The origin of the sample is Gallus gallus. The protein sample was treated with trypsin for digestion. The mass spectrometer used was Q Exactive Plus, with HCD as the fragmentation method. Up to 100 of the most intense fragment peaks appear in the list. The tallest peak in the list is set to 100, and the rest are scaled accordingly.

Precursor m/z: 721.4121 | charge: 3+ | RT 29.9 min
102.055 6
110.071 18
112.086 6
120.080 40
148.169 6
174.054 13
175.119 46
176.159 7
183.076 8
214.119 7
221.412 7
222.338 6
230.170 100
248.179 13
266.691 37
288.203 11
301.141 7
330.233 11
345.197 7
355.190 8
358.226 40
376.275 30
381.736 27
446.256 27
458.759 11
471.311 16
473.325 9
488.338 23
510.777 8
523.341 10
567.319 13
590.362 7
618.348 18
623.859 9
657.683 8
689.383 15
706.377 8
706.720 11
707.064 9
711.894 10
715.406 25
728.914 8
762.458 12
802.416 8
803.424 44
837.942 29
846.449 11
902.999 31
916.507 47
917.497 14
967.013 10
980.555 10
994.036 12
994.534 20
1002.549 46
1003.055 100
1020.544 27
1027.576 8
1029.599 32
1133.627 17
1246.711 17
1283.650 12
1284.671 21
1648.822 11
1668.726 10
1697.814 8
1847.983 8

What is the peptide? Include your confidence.
1) [TMT6plex]-QLW[Dioxidation]NLLIEETEK[TMT6plex]R (90%)

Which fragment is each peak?
102.055 [imm E] | 112.086 [imm R-NH3] | 175.119 [y(1)] | 230.170 [tag ion] | 266.691 [y(2)^2+] | 330.233 [a(1)] | 358.226 [b(1)] | 381.736 [y(4)^2+] | 446.256 [y(5)^2+] | 471.311 [b(2)] | 510.777 [y(6)^2+] | 567.319 [y(7)^2+] | 623.859 [y(8)^2+] | 689.383 [b(3)] | 715.406 [p-H2O^3+] | 728.914 [y(10)-NH3^2+] | 762.458 [y(4)] | 803.424 [b(4)] | 837.942 [y(11)-NH3^2+] | 846.449 [y(11)^2+] | 902.999 [y(12)^2+] | 916.507 [b(5)] | 1002.549 [y(6)-H2O] | 1020.544 [y(6)] | 1029.599 [b(6)] | 1133.627 [y(7)] | 1246.711 [y(8)]

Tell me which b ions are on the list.
b1, b2, b3, b4, b5 and b6.

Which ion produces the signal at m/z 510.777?
Identity of m/z 510.777: y(6)^2+ - the last 6 residues (EETEKR), charge 2+.